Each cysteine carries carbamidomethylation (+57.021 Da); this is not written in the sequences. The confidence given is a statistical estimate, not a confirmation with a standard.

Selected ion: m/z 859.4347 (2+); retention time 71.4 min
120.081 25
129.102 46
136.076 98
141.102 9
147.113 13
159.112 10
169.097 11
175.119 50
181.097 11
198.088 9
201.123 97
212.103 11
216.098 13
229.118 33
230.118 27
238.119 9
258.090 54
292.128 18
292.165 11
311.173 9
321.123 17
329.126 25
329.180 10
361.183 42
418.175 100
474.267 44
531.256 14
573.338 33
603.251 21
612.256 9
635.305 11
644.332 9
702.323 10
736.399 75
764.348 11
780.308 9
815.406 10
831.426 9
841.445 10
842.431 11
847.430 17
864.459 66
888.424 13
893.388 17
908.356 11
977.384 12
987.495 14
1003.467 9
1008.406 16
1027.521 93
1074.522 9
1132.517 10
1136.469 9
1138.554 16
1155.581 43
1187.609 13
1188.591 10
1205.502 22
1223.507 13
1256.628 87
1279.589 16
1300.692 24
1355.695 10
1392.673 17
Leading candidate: CKGEQVSVVSILPCAA (prob. 99%)
PTMs: only the fixed ones | Molecular formula: C72H124N20O24S2 | Theoretical neutral mass: 1716.8539 Da | Precursor error: +0.6 ppm | Matched intensity: 17% | Bond coverage: 8 of 15 | Source protein: Complement component C7 (c7a, A0A8C4FDD5) | Position in protein: 873-888 | Measured neutral mass: 1716.855 Da
Peak identities:
m/z 418.18: y4
m/z 329.13: b3-NH3
m/z 1300.69: b12
m/z 603.25: b5
m/z 321.12: y3
m/z 987.50: b9
m/z 531.26: y5
m/z 888.42: b8
m/z 1187.61: b11
m/z 702.32: b6
m/z 1355.70: y13-NH3
m/z 1074.52: b10

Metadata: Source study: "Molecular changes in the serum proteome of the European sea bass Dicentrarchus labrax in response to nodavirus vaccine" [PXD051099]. Source organism: Dicentrarchus labrax. Protease: trypsin. The measurements were made on Orbitrap Exploris 480.